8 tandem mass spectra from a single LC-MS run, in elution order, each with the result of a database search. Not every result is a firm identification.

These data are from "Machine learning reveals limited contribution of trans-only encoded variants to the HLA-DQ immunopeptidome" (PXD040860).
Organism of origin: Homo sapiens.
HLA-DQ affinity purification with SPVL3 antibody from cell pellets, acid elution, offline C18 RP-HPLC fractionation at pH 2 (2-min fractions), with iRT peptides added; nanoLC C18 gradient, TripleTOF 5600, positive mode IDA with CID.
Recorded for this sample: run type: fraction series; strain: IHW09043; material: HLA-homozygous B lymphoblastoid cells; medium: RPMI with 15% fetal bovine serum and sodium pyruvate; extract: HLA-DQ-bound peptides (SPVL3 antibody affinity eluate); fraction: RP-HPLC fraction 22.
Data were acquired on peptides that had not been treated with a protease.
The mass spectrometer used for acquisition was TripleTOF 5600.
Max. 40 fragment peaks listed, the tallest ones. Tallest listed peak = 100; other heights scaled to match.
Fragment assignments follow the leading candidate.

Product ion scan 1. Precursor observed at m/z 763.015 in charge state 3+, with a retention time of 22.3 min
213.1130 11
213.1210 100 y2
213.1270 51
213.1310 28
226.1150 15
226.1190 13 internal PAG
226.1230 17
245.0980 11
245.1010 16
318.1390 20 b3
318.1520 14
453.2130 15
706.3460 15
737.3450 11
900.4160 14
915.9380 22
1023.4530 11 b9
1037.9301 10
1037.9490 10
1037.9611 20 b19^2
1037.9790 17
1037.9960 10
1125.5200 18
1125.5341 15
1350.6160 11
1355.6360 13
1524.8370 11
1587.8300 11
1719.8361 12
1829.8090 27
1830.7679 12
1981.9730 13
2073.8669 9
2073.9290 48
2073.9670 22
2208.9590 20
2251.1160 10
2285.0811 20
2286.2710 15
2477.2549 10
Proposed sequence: YPGYPQPGYGHPAGYPQPM[Oxidation]PP [60%]
Observed mass: 2286.023 Da

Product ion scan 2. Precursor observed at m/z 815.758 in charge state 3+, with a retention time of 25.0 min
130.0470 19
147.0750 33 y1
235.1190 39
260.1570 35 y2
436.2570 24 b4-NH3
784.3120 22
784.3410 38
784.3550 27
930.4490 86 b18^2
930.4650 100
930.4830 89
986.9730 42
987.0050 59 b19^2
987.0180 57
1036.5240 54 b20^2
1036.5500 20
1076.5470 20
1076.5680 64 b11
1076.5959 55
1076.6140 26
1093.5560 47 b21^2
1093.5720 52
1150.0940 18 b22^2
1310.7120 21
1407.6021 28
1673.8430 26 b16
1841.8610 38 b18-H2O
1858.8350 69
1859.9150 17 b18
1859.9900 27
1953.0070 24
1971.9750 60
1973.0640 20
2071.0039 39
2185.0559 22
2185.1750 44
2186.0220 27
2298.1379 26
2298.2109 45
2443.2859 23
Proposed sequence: KPVQPSGPEGVPHYAEADIVNLQ [90%]
Calculated monoisotopic mass: 2444.2336 Da
Taxon: Homo sapiens
Observed mass: 2444.252 Da

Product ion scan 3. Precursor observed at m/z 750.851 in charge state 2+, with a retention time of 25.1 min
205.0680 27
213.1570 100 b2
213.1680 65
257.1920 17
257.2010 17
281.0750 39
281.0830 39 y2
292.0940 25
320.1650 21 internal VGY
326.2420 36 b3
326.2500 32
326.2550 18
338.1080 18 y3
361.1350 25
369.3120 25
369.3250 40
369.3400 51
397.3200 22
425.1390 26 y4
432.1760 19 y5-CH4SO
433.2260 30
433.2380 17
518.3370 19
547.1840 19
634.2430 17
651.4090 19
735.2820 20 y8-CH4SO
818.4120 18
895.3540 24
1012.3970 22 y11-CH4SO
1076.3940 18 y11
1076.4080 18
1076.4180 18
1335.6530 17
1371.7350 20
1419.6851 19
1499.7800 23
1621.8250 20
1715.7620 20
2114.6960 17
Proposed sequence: VLLVGYGTDSASGM[Oxidation]D [90%]
Calculated monoisotopic mass: 1499.6814 Da
Taxon: Homo sapiens
Observed mass: 1499.687 Da

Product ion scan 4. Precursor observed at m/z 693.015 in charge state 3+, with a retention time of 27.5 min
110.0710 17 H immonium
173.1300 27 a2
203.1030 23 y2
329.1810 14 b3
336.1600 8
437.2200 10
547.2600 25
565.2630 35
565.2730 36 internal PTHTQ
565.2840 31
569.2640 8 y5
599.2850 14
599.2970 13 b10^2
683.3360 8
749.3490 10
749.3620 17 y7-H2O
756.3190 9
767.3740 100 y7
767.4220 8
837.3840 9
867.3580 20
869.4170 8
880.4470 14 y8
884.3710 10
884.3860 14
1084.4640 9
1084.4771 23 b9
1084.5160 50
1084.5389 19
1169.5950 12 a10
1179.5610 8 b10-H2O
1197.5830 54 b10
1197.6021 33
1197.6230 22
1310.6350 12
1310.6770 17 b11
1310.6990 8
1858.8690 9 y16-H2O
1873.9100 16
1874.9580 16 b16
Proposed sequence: SIQWFHNGNLIPTHTQPS [90%]
Calculated monoisotopic mass: 2076.0177 Da
Observed mass: 2076.023 Da

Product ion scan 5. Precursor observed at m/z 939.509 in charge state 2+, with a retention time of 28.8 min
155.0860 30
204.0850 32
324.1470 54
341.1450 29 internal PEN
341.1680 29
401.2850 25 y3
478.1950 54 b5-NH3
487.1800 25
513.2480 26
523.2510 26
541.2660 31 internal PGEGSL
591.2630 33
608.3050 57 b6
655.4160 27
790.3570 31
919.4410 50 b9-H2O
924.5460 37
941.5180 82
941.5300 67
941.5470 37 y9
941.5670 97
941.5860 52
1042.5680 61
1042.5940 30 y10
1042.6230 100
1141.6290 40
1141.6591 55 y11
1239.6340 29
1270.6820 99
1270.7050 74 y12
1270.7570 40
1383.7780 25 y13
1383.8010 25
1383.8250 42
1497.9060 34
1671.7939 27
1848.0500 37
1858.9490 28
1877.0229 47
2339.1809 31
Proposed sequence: GPPENIEVTPGEGSLIIR [90%]
Calculated monoisotopic mass: 1876.9894 Da
Taxon: Homo sapiens
Observed mass: 1877.003 Da

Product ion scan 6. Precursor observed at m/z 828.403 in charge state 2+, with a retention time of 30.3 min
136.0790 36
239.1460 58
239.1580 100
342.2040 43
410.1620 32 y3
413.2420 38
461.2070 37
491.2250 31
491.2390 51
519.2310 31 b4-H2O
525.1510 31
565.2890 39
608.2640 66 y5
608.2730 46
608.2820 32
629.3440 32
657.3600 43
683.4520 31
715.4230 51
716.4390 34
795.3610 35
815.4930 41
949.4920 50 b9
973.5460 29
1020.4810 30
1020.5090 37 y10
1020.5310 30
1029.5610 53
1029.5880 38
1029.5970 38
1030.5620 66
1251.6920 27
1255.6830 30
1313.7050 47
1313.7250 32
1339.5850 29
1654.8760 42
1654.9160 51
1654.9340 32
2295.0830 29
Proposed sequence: EPFYVAGGKVPTFDE [90%]
Calculated monoisotopic mass: 1654.7879 Da
Taxon: Homo sapiens
Observed mass: 1654.791 Da

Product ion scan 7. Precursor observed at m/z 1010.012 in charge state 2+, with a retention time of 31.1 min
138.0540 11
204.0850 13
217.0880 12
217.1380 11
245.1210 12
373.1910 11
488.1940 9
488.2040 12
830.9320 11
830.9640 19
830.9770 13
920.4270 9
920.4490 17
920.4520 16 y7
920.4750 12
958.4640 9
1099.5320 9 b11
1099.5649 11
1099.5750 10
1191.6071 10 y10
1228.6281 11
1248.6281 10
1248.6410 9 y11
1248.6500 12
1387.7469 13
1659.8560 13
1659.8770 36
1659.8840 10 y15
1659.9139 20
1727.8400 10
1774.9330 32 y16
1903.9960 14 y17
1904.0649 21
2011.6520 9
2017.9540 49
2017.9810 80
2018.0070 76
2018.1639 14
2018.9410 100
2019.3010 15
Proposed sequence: DEDGVVRGASIPFQFRPE [90%]
Calculated monoisotopic mass: 2017.9858 Da
Taxon: Homo sapiens
Observed mass: 2018.009 Da

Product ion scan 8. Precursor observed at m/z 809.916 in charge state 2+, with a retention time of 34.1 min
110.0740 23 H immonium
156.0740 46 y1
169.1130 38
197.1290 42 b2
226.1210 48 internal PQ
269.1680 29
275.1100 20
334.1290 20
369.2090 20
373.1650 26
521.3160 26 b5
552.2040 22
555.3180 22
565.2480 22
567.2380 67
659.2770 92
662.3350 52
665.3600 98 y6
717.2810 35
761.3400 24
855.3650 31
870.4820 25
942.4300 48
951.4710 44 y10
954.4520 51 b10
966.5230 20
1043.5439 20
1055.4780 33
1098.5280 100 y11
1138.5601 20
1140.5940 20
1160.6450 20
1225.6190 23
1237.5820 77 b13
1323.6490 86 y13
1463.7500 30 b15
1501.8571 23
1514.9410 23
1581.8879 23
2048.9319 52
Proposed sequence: VPVPQFGGGDPADIIH [90%]
Calculated monoisotopic mass: 1617.8151 Da
Taxon: Homo sapiens
Observed mass: 1617.817 Da